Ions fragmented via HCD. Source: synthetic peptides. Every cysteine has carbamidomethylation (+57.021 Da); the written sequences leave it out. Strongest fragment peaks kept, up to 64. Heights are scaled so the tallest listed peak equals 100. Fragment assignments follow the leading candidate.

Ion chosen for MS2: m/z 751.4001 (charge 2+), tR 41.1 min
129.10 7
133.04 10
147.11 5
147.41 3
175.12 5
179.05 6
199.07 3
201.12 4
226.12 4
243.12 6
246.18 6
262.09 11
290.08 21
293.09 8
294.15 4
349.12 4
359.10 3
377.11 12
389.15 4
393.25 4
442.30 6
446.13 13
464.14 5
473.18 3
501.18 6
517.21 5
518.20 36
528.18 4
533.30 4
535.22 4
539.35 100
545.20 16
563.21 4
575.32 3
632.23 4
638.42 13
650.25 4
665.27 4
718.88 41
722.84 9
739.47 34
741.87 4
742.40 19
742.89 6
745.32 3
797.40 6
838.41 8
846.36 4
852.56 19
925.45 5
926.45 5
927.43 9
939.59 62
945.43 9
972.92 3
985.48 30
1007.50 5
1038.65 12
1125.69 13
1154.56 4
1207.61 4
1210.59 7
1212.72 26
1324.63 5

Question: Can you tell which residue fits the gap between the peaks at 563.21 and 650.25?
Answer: The residue mass of serine (S) is 87.03, which matches the gap of 87.04.

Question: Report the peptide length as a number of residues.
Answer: The peptide is 14 residues long.

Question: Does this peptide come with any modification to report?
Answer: Nope.

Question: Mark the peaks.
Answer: 147.11 y1, 246.18 y2, 442.30 y4, 539.35 y5, 638.42 y6, 739.47 y7, 852.56 y8, 939.59 y9, 1038.65 y10, 1125.69 y11, 1212.72 y12, 290.08 b2, 377.11 b3, 464.14 b4, 563.21 b5, 650.25 b6, 129.10 y1-H2O, 359.10 b3-H2O, 446.13 b4-H2O, 545.20 b5-H2O, 632.23 b6-H2O, 745.32 b7-H2O, 846.36 b8-H2O, 945.43 b9-H2O, 133.04 a1, 262.09 a2, 349.12 a3, 535.22 a5, 742.40 precursor-H2O(2+), 742.89 precursor-NH3(2+), 201.12 int(SL), 393.25 int(VPPV)

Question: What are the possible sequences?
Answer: CESSVSLTVPPVVK
Confidence in the match: very high, 99%
Other contenders: none

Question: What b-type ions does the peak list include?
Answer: b2, b3, b4, b5 and b6.